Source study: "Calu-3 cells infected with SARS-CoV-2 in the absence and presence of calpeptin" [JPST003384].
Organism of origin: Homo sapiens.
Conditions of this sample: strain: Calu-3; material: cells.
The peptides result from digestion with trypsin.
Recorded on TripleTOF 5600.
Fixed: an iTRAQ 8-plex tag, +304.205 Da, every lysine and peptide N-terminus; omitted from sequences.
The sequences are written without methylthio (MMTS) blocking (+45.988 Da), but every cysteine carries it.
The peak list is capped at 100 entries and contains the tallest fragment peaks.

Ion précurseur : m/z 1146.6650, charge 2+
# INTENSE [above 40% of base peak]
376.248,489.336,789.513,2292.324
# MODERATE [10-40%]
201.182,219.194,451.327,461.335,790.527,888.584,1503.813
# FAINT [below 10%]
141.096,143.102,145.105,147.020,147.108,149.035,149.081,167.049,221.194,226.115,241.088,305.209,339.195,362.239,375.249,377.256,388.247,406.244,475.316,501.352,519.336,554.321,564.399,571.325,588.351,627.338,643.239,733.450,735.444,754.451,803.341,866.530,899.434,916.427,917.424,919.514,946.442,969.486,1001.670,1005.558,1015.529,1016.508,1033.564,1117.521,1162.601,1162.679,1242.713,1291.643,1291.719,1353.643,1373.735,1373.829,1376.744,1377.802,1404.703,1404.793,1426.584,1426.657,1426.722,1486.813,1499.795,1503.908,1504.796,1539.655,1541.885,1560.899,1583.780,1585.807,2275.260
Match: ALPFWNEEIVPQIK, almost certain
Calculated mass: 2291.3139 Da; Matched intensity: 62%; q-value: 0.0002; Observed mass: 2291.315 Da; Stretches of unproven order: P3-F4, W5-N6, P11-Q12
Peak assignments:
m/z 451.327: y1+
m/z 564.399: y2+
m/z 789.513: y4+
m/z 888.584: y5+
m/z 1001.670: y6+
m/z 376.248: b1+
m/z 489.336: b2+
m/z 733.450: b4+
m/z 1033.564: b6+
m/z 1162.601: b7+
m/z 1291.643: b8+
m/z 1503.813: b10+
m/z 1242.713: y8-NH3+
m/z 1541.885: y10-H2O+
m/z 1486.813: b10-NH3+
m/z 461.335: a2+
m/z 2292.324: prec+
m/z 305.209: cleaved tag